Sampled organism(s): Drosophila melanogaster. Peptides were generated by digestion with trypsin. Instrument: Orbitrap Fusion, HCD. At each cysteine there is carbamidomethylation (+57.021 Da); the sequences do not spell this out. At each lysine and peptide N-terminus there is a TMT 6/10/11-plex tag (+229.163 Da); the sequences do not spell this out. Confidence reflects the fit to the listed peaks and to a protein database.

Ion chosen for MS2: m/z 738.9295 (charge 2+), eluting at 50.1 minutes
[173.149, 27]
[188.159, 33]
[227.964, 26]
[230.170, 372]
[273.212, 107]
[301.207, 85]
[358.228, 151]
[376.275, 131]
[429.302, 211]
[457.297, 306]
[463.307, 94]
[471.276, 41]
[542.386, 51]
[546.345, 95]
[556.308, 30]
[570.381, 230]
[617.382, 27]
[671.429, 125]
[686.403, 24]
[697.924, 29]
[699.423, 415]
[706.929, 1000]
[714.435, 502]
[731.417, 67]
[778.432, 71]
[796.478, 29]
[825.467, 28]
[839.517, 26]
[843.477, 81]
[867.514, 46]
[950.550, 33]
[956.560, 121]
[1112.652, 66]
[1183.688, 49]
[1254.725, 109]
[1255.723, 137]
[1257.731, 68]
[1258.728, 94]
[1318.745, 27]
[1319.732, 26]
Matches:
* AGVLEPAM(+15.99)SK: 99%
Modified residues: oxidation on M8 | Calculated monoisotopic mass: 1475.8423 Da | Mass error: +1.4 ppm | Explained intensity: 84% | Bonds covered: 9 of 9 | Protein match: T-complex protein 1 subunit alpha (CCT1, P12613) | Precursor neutral mass: 1475.844 Da | Order not shown by the fragments: none
Peak identities:
[173.149, 27] <?>
[188.159, 33] <?>
[227.964, 26] <?>
[230.170, 372] <intact tag>
[273.212, 107] <a1+>
[301.207, 85] <b1+>
[358.228, 151] <b2+>
[376.275, 131] <y1+>
[429.302, 211] <a3+>
[457.297, 306] <b3+>
[463.307, 94] <y2+>
[471.276, 41] <?>
[542.386, 51] <a4+>
[546.345, 95] <y3-CH4SO+>
[556.308, 30] <?>
[570.381, 230] <b4+>
[617.382, 27] <y4-CH4SO+>
[671.429, 125] <a5+>
[686.403, 24] <?>
[697.924, 29] <?>
[699.423, 415] <b5+>
[706.929, 1000] <prec-CH4SO++>
[714.435, 502] <y5-CH4SO+>
[731.417, 67] <?>
[778.432, 71] <y5+>
[796.478, 29] <b6+>
[825.467, 28] <?>
[839.517, 26] <a7+>
[843.477, 81] <y6-CH4SO+>
[867.514, 46] <b7+>
[950.550, 33] <b8-CH4SO+>
[956.560, 121] <y7-CH4SO+>
[1112.652, 66] <y9-CH4SO+>
[1183.688, 49] <?>
[1254.725, 109] <?>
[1255.723, 137] <?>
[1257.731, 68] <?>
[1258.728, 94] <?>
[1318.745, 27] <?>
[1319.732, 26] <?>